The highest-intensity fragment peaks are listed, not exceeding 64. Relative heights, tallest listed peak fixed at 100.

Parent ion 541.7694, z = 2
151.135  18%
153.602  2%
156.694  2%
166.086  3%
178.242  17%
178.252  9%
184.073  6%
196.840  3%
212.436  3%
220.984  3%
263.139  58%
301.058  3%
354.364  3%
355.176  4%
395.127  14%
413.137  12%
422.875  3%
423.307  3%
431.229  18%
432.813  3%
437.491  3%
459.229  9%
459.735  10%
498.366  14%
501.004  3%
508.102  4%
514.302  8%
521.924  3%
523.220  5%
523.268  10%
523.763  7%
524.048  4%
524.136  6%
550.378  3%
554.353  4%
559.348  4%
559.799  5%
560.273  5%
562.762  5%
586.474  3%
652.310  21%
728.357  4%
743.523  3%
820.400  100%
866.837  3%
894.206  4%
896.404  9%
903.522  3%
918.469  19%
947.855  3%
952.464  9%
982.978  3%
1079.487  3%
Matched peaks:
166.09: y1 +F
263.14: y2 +P
431.23: y4 +PA
560.27: y5 +E
728.36: y7 +PA
355.18: b3 +APW
523.27: b5 +PA
652.31: b6 +E
820.40: b8 +PA
Ranking:
1. APWPAEPAPF (99%)
Precursor error: +0.9 ppm
Cleavages seen: 5 of 9
Protein match: CCAAT/enhancer-binding protein delta (CEBPD, P49716)
Position in protein: 15-24
Taxon: Homo sapiens
Order taken from the database: A1-W3, P4-A5, P7-A8

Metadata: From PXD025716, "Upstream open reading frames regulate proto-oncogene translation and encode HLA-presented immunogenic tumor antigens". organism=Homo sapiens. Digestion enzyme: none used. MS2 fragmentation method: CID.